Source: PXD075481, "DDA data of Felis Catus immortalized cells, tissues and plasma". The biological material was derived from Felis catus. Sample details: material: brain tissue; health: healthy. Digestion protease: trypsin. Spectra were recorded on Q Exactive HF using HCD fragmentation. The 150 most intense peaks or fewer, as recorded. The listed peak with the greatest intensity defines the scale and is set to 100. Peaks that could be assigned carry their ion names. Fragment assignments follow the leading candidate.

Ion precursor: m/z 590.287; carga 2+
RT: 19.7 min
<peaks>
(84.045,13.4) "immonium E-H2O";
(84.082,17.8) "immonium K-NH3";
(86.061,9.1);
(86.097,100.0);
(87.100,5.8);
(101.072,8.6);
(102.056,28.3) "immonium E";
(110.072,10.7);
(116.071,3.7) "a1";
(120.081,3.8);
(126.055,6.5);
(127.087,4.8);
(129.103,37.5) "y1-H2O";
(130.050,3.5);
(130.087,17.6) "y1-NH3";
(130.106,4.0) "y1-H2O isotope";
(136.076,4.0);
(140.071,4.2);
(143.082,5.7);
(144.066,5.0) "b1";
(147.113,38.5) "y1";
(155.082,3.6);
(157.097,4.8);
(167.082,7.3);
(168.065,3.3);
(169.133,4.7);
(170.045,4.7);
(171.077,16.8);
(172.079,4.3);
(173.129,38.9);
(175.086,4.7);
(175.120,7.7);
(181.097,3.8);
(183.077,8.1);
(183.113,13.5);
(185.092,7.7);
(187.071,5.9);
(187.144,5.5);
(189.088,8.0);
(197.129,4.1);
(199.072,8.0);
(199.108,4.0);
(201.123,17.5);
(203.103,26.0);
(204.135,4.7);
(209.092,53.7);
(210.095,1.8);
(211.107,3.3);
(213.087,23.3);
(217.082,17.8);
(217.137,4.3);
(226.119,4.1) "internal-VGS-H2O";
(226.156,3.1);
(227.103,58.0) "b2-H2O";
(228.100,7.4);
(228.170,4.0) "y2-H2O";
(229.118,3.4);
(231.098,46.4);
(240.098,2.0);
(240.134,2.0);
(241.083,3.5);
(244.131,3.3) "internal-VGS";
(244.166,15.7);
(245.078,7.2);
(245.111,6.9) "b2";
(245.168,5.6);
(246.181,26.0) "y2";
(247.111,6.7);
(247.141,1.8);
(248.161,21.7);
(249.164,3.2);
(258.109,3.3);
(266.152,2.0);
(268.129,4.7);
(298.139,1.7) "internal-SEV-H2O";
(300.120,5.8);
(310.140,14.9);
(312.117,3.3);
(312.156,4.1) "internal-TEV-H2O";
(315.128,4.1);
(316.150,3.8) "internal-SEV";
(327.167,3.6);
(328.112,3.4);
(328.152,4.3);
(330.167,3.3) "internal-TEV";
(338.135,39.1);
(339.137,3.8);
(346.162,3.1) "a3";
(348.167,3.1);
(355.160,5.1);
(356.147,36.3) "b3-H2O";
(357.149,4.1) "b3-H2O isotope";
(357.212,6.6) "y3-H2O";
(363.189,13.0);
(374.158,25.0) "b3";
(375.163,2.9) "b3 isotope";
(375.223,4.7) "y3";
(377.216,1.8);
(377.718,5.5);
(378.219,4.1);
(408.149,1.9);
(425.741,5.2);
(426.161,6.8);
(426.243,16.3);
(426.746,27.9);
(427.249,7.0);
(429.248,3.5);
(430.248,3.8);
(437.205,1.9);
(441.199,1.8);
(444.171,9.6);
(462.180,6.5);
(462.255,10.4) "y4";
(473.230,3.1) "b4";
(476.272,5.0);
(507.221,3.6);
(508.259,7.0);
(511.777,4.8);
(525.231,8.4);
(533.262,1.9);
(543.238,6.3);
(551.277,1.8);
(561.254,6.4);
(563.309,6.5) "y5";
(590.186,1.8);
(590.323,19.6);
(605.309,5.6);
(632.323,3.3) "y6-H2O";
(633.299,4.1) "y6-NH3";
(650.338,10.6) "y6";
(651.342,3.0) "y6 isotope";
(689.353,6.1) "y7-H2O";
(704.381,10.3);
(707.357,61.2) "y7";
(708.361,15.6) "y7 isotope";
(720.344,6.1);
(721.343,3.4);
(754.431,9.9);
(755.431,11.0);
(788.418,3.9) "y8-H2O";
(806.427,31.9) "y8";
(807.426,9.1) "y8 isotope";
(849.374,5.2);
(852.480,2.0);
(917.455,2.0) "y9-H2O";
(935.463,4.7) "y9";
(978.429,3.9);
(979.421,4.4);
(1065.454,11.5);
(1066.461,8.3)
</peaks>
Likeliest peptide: (+42.01)-TTEVGSTSEVK
Chance of being right: 0.99
Mods: acetylation on the N-terminus | Molecular formula: C48H82N12O22 | Backbone bonds with an ion: 10 of 10 | Protein: FERM domain-containing protein (EPB41L2, A0ABI7X4X9) | Position in protein: 2-12 | Taxon: Felis catus | Precursor neutral mass: 1178.559 Da